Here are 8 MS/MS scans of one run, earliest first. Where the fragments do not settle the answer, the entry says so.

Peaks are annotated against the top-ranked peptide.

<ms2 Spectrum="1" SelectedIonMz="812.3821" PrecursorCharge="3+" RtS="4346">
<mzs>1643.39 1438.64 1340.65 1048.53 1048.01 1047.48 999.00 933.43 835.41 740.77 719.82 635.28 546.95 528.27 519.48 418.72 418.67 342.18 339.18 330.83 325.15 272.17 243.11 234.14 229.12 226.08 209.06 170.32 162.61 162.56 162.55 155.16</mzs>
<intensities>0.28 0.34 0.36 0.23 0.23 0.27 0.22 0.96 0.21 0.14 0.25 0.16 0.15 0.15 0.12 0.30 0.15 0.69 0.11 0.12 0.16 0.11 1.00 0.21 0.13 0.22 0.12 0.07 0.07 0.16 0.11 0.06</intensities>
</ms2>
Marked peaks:
226.08,b2-17
229.12,int(VE)
234.14,y2
243.11,b2
325.15,b3-17
342.18,b3
719.82,y13^2+
1047.48,y19^2+
1438.64,y13
Best candidate: NQVVEVEAQPKLS(ph)PSGVEDDSK (60%)
Observed mass: 2434.124 Da

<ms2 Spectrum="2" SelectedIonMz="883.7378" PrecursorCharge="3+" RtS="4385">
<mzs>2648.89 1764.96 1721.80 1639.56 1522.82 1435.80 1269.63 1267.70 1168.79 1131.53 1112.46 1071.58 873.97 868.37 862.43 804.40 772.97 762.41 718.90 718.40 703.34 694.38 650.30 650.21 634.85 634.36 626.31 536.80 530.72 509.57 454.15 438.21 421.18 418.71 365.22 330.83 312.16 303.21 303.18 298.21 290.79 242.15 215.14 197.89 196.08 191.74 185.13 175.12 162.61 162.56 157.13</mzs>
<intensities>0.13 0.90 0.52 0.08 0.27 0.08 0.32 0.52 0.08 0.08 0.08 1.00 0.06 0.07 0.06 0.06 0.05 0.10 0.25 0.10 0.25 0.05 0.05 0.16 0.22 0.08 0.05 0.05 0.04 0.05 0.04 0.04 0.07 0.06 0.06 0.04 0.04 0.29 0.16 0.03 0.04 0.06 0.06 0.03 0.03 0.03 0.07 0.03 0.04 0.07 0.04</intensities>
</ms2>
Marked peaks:
157.13,a2
175.12,y1
185.13,b2
298.21,b3
303.18,y2
626.31,y11-18^2+
703.34,y6
868.37,y15^2+
1112.46,y19^2+
1269.63,y11
Best candidate: ALIQTC(cam)LNSPDS(ph)PPRTDPSTDQR (35%) or ALIQTC(cam)LNS(ph)PDSPPRTDPSTDQR (35%) or ALIQTC(cam)LNSPDSPPRT(ph)DPSTDQR (20%)
Observed mass: 2648.192 Da

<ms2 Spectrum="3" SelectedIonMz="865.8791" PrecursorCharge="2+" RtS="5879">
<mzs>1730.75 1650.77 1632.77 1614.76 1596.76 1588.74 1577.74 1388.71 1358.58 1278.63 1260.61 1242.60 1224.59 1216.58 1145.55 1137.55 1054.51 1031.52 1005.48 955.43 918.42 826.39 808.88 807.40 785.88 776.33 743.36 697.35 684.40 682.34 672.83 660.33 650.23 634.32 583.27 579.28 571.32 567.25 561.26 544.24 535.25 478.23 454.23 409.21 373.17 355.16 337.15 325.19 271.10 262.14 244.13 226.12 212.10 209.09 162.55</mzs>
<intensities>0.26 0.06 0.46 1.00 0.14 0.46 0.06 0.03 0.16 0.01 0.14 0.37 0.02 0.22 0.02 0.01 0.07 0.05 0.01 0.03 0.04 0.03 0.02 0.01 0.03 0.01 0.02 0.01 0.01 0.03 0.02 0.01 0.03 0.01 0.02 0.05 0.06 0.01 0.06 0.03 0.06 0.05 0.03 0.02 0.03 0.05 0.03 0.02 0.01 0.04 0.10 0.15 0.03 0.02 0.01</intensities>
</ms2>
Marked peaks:
244.13,y2-18
262.14,y2
355.16,b3-18
373.17,b3
409.21,y3
567.25,b5-17
579.28,y5-98
697.35,b6
776.33,y6
807.40,y7-98
826.39,b7
955.43,b8
1054.51,b9
1137.55,b10-18
1260.61,y11-98
1358.58,y11
1388.71,y12-98
1730.75,parent
Best candidate: (ac)-SDKPNLEEVTS(ph)FDK (50%) or (ac)-SDKPNLEEVT(ph)SFDK (50%)
Observed mass: 1729.744 Da

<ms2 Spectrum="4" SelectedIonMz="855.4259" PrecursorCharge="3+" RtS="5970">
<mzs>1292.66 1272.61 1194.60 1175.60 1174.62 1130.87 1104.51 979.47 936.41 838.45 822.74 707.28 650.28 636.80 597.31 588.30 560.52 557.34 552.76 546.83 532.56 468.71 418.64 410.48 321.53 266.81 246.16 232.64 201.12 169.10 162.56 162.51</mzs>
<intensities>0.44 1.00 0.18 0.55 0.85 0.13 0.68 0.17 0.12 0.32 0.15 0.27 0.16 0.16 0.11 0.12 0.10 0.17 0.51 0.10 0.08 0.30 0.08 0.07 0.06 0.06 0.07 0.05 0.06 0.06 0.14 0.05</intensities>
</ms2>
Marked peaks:
169.10,int(PA)
201.12,int(IS)
246.16,y2
468.71,y8^2+
552.76,y10^2+
557.34,y5
588.30,b10-18^2+
597.31,b10^2+
636.80,y12^2+
838.45,y8-98
936.41,y8
979.47,b8
1104.51,y10
1174.62,y12-98
1175.60,b10-18
1272.61,y12
1292.66,b11
Best candidate: KISQMNNYLTVPAPAPDS(ph)PTIAR (90%)
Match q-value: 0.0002; Source protein: Sodium/hydrogen exchanger (LOC113115650, A0A6P6QZU4); Location: 643-665; Observed mass: 2563.256 Da

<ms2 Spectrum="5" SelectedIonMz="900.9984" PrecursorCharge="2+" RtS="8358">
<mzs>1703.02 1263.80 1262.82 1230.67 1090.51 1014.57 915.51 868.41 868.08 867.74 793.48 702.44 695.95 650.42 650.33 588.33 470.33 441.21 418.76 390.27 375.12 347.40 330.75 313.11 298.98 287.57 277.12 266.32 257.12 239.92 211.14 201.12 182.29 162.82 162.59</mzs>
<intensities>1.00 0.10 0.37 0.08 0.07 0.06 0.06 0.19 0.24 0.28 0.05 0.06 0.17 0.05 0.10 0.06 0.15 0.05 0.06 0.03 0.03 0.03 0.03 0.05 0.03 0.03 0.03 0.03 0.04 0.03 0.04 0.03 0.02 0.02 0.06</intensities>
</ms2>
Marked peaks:
313.11,b3-98
441.21,b4-98
470.33,y4
695.95,y12^2+
1090.51,b9
1262.82,y11
Best candidate: S(ph)QDKPIELVQLPLLK (90%)
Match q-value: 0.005; Observed mass: 1799.982 Da

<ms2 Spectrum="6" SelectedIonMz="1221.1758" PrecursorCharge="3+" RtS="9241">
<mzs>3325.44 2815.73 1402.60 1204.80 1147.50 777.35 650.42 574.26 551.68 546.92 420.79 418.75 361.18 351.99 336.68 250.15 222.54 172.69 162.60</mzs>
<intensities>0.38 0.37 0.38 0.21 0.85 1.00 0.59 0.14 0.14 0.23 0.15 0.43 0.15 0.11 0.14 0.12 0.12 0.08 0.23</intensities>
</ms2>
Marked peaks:
361.18,y3
574.26,y11^2+
777.35,y7
1147.50,y11
1402.60,y14
Best candidate: ADNDPWGTAASS(ph)PPTANDPWGAPSAPTGDPFGDEGR (40%) or ADNDPWGTAAS(ph)SPPTANDPWGAPSAPTGDPFGDEGR (10%) or ADNDPWGT(ph)AASSPPTANDPWGAPSAPTGDPFGDEGR (5%)
Observed mass: 3660.506 Da

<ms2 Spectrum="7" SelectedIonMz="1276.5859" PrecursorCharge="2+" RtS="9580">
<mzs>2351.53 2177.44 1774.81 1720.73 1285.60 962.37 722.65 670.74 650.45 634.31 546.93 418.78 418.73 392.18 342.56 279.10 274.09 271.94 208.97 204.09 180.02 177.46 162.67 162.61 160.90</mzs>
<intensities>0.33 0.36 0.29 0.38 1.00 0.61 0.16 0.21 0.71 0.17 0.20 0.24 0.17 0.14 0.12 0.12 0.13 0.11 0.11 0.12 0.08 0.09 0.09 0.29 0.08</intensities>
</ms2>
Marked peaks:
279.10,b2
392.18,b3
634.31,b5
962.37,y8
1285.60,y11
1720.73,y15
Best candidate: DYIIEVVGC(cam)SMPLIGDQQDEDR (90%)
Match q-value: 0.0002; Source protein: Synapsin-1 (LOC113096335, A0A6P6P9R4); Location: 359-380; Observed mass: 2551.157 Da

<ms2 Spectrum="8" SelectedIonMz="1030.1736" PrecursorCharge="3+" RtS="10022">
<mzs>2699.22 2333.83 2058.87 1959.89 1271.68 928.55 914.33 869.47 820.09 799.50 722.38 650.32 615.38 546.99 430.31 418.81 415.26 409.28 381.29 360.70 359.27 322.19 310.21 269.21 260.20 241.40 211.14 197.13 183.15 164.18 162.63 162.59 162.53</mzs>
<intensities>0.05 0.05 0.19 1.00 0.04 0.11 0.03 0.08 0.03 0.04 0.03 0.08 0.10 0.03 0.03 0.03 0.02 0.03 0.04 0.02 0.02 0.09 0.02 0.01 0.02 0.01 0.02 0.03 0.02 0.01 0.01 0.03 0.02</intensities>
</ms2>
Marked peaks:
197.13,b2
260.20,y2
310.21,int(PVI)
359.27,y3
381.29,a4
409.28,b4
430.31,y4
615.38,y6
799.50,y8
869.47,b8
928.55,y9
1271.68,y12
Best candidate: VPVIPSFEPEEANLS(ph)GADEVEAIGQAVLK (85%)
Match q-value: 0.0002; Source protein: Protein PRRC2C-like (LOC113121141, A0A6P6RPC7); Location: 906-934; Observed mass: 3087.499 Da

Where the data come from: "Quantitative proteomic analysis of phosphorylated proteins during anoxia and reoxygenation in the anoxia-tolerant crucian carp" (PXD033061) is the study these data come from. In terms of species, the sample is from Carassius carassius. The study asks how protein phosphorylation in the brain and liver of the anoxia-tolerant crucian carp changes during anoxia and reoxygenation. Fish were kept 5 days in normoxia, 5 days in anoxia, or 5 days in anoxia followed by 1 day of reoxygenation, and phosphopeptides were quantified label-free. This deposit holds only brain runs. The sample: material: brain; extract: phosphopeptides (TiO2 enrichment). Protease used: trypsin. Recorded on Q Exactive.